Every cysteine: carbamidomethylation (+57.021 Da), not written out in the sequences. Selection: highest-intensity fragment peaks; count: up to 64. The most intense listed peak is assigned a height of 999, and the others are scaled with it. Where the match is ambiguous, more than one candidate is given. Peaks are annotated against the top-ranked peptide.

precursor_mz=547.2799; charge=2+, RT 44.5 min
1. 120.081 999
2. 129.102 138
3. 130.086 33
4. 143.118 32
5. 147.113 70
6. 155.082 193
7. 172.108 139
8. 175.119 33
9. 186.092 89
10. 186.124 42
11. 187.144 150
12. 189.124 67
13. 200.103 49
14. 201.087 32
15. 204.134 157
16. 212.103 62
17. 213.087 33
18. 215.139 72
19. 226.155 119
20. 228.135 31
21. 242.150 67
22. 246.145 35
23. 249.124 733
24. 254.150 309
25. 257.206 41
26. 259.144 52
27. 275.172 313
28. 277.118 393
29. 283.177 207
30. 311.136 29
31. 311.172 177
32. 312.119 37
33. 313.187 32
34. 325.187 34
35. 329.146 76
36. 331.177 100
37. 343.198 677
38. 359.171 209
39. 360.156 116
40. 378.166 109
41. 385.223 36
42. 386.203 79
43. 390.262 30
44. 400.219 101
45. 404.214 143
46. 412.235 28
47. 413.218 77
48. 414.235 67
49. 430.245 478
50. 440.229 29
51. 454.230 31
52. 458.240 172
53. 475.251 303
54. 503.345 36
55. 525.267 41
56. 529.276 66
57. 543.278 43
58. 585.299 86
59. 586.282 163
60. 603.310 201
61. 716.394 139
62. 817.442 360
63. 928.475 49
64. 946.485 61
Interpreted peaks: 147.113 (y1); 204.134 (y2); 275.172 (y3); 404.214 (y4); 475.251 (y5); 603.310 (y6); 716.394 (y7); 817.442 (y8); 946.485 (y9); 277.118 (b2); 378.166 (b3); 129.102 (y1-H2O); 130.086 (y1-NH3); 186.124 (y2-H2O); 386.203 (y4-H2O); 586.282 (y6-NH3); 400.219 (y8-H2O^2+); 928.475 (y9-H2O); 360.156 (b3-H2O); 249.124 (a2); 172.108 (internal QA-CO); 187.144 (internal TL-CO); 200.103 (internal QA); 201.087 (internal AQ(deam)); 215.139 (internal TL); 242.150 (internal LQ); 313.187 (internal LQA); 325.187 (internal TLQ-H2O); 329.146 (internal QAQ(deam)); 343.198 (internal TLQ); 414.235 (internal TLQA); 120.081 (immonium F)
Sequence: FETLQAQ(deam)AGK (prob. 99%)
Theoretical neutral mass: 1092.5451 Da
Explained intensity: 67%
Cleavages seen: 9 of 9
Taxon: Homo sapiens
Measured neutral mass: 1092.545 Da

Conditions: The material is from Homo sapiens. Sample details: clinical group: histologically normal; time: fetal; material: placenta; extract: basic reversed-phase peptide fractionation; method: basic reversed-phase fractionation, LTQ Orbitrap Elite; fraction: 16. Proteolysis: trypsin. Spectra were acquired by HCD fragmentation.